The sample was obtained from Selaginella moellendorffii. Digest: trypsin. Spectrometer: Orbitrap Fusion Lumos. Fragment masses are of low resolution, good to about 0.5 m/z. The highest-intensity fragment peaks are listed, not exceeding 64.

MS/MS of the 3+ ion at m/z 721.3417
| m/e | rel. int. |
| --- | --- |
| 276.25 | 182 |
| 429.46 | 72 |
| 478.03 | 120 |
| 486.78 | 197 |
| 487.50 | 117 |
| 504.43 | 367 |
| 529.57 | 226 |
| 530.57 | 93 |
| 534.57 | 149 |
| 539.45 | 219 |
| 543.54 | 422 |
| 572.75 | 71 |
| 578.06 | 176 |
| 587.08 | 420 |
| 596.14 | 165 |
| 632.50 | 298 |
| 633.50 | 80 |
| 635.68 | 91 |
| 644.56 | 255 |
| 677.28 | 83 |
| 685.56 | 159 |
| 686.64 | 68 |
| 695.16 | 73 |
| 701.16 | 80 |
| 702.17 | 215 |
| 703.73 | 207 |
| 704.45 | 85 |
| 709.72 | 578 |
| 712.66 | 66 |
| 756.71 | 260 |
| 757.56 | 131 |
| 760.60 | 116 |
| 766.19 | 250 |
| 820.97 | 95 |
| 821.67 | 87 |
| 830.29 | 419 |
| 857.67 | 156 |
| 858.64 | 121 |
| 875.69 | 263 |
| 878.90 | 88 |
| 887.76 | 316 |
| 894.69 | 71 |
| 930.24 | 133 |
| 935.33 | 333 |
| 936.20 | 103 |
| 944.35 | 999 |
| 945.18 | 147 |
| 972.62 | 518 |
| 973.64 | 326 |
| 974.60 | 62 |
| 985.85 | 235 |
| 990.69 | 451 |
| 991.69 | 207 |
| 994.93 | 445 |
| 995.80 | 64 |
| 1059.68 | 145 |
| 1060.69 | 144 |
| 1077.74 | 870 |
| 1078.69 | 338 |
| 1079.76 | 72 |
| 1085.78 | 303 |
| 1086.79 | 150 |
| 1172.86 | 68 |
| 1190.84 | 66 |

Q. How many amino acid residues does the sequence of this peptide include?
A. Its length is 19 residues.

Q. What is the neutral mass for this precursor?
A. First m/z − 1.00728, then × 3: 2161.003 Da.

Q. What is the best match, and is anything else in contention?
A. DRWGGLATDISDDQQDITR
ID confidence: secure
Close rivals: none close

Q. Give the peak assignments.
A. b17²⁺ (944.35); y9 (1077.74); b9 (972.62); y8 (990.69); b18²⁺ (994.93); b10²⁺ (543.54); b11²⁺ (587.08); b15²⁺ (830.29); y4 (504.43); y9 M+1 (1078.69); b17-H2O²⁺ (935.33); b9 M+1 (973.64); b16²⁺ (887.76); b10 (1085.78); y5 (632.50); y7 (875.69); b7 (756.71); b12²⁺ or y11-H2O²⁺ (644.56); b14²⁺ (766.19); b18-H2O²⁺ (985.85); y9²⁺ (539.45); b13²⁺ (702.17); y8 M+1 (991.69); y2 (276.25); b11-H2O²⁺ (578.06); y10²⁺ (596.14); b6 (685.56); b8 (857.67); b10 M+1 (1086.79); b10-H2O²⁺ (534.57); b7 M+1 (757.56); b9-H2O²⁺ (478.03); y6 (760.60); b12-H2O²⁺ (635.68); y5 M+1 (633.50); y12-H2O²⁺ (695.16); b6 M+1 (686.64); b11 (1172.86); y10 (1190.84)

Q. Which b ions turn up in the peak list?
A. b6, b7, b8, b9, b10, b11, b13, b14, b15, b16, b17 and b18.

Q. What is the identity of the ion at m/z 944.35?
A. m/z: 944.35 | Ion: b17²⁺ | Description: the first 17 residues (DRWGGLATDISDDQQDI), charge 2+

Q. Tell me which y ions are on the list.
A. y2, y4, y5, y6, y7, y8, y9 and y10.